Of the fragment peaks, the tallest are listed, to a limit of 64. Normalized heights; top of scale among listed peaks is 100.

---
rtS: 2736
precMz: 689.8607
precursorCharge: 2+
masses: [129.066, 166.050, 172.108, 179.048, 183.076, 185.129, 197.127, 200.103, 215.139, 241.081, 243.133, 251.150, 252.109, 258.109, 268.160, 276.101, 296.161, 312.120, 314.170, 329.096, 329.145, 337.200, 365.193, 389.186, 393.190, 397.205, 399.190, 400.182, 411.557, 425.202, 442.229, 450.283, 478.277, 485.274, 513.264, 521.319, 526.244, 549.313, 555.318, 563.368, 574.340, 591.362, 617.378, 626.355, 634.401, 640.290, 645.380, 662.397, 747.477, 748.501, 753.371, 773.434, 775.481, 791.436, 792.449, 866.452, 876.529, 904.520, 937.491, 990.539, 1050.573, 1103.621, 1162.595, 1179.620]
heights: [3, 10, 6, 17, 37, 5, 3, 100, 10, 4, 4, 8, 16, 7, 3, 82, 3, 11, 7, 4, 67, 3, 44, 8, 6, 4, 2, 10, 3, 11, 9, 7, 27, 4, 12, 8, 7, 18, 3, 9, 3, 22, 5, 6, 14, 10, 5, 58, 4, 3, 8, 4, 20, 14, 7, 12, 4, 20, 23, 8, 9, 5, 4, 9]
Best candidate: AQEIALINHLPC[+57.0215] (prob. 99%)
Chemical formula: C60H99N17O18S
Theoretical neutral mass: 1377.7075 Da
Error: -0.5 ppm
Intensity explained: 68%
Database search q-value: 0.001
Stretches of unproven order: A1-Q2
Assigned peaks:
b2	200.103
y2	276.101
b3	329.145
int(INH)	365.193
b2-NH3	183.076
int(LINH)	478.277
y8	937.491
y1	179.048
int(NH)	252.109
y7	866.452
b5	513.264
b4-NH3	425.202
b3-NH3	312.120
y5	640.290
int(EI-CO)	215.139
b4	442.229
y9	1050.573
y10	1179.620
y6	753.371
y3	389.186
int(HL)	251.150
b9	990.539
int(EIA)	314.170
y4	526.244
int(QE)	258.109
a2	172.108
b6	626.355
int(IA)	185.129
b10	1103.621
int(EI)	243.133
a5	485.274
y10-NH3	1162.595
int(EIA-H2O)	296.161

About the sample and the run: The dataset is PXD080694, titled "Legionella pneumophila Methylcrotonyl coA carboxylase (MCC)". The study covers Legionella pneumophila subsp. pneumophila and Legionella pneumophila subsp. pneumophila str. Philadelphia 1. Conditions of this sample: strain: Philadelphia 1 (ATCC 33152); extract: StrepXT affinity purification, SDS-PAGE gel band. The digesting enzyme was trypsin. MS used: Orbitrap Exploris 240.